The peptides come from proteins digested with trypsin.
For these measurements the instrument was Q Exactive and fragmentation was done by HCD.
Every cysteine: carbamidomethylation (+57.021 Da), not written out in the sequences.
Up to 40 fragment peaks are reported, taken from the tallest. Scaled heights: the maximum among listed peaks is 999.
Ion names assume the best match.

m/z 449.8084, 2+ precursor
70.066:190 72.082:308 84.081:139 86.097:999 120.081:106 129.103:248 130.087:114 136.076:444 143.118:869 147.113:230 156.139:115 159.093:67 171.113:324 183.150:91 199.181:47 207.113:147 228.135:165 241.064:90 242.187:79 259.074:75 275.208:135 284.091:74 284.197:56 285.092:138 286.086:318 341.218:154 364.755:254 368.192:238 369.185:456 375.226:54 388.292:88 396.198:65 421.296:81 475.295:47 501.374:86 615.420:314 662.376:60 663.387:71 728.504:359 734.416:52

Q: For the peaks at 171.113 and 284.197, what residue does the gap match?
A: A gap of 113.084 fits leucine or isoleucine (L/I), residue mass 113.084.

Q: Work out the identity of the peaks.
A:
- imm(L/I), 86.097
- a2, 143.118
- y6, 728.504
- b2, 171.113
- y5, 615.420
- y6 2+, 364.755
- y1-H2O, 129.103
- y1, 147.113
- int LN, 228.135
- int LLN, 341.218
- imm(K-NH3), 84.081
- y2, 275.208
- y1-NH3, 130.087
- y3, 388.292
- y4, 501.374
- y7 2+, 421.296
- int LK, 242.187
- b3, 284.197

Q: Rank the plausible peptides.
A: GLLNILKK
Est. probability: 99%
Other possibilities: none found

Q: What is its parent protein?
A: m7GpppN-mRNA hydrolase (DCP2, P53550), residues 826 to 833.